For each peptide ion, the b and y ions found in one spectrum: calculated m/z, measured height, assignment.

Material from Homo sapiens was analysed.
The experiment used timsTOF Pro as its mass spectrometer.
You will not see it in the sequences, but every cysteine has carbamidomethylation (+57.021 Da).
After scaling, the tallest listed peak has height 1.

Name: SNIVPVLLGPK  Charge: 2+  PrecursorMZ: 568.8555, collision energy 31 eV
315.166[0.737] b3 | 414.235[0.949] b4 | 414.271[1.000] y4 | 723.476[0.568] y7 | 822.545[0.517] y8 | 935.629[0.610] y9

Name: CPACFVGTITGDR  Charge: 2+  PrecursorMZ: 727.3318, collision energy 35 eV
329.128[0.669] b3 | 448.215[0.512] y4 | 561.299[0.545] y5 | 636.227[0.455] b5 | 662.347[0.802] y6 | 719.368[0.876] y7 |
735.295[0.397] b6 | 818.437[1.000] y8 | 965.505[0.703] y9 | 1125.536[0.471] y10 | 1196.573[0.636] y11

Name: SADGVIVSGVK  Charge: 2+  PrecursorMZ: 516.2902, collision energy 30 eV
246.181[0.323] y2 | 274.103[1.000] b3 | 331.125[0.372] b4 | 390.235[0.541] y4 | 430.193[0.394] b5 | 489.303[0.524] y5 |
602.387[0.749] y6 | 758.477[0.284] y8 | 873.504[0.590] y9 | 944.541[0.301] y10

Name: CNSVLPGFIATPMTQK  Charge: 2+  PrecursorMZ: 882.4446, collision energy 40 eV
362.113[0.406] b3 | 461.181[1.000] b4 | 574.265[0.715] b5 | 604.312[0.491] y5 | 705.360[0.352] y6 | 728.340[0.400] b7 |
776.397[0.394] y7 | 875.408[0.467] b8 | 889.481[0.563] y8 | 988.492[0.255] b9 | 1093.571[0.436] y10 | 1190.624[0.643] y11 |
1303.708[0.436] y12

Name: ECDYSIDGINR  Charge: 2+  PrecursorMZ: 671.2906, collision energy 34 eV
459.267[0.816] y4 | 574.294[1.000] y5 | 655.203[0.568] b5 | 687.378[0.656] y6 | 774.410[0.992] y7 | 937.474[0.584] y8 |
1052.501[0.768] y9

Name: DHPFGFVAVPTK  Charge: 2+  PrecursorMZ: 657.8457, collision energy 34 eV
253.093[0.629] b2 | 345.213[0.304] y3 | 350.146[0.367] b3 | 444.282[0.367] y4 | 497.214[0.304] b4 | 515.319[0.438] y5 |
554.236[1.000] b5 | 614.387[0.096] y6 | 701.304[0.213] b6 | 761.456[0.508] y7 | 800.373[0.300] b7 | 818.477[0.425] y8 |
871.410[0.158] b8 | 965.545[0.283] y9 | 970.478[0.442] b9 | 1062.598[0.862] y10 | 1168.579[0.108] b11